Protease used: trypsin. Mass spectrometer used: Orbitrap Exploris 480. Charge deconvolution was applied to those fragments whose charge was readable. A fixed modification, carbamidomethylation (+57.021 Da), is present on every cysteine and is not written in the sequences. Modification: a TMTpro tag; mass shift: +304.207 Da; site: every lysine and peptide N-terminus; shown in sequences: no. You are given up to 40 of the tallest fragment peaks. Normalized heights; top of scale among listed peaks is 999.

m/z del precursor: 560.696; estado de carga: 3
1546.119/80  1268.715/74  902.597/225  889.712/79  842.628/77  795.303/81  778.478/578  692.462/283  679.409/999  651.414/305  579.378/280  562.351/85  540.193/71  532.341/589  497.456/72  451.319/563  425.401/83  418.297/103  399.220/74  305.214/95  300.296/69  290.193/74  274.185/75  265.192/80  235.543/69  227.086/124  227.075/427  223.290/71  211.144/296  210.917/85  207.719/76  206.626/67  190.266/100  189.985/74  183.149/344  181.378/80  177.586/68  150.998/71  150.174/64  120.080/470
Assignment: LNFVPILQK, near certain
Modifications: only the fixed ones
Calculated monoisotopic mass: 1679.0631 Da
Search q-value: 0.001
Observed mass: 1679.066 Da
Order not fixed by the main ion series: P5-I6
Peak identities: immonium F = 120.080; int. PI-CO = 183.149; int. PI = 211.144; y2(2+) = 290.193; intact tag = 305.214; b1 = 418.297; y1 = 451.319; b2 = 532.341; y2-NH3 = 562.351; y2 = 579.378; a3 = 651.414; b3 = 679.409; y3 = 692.462; b4 = 778.478; y5 = 902.597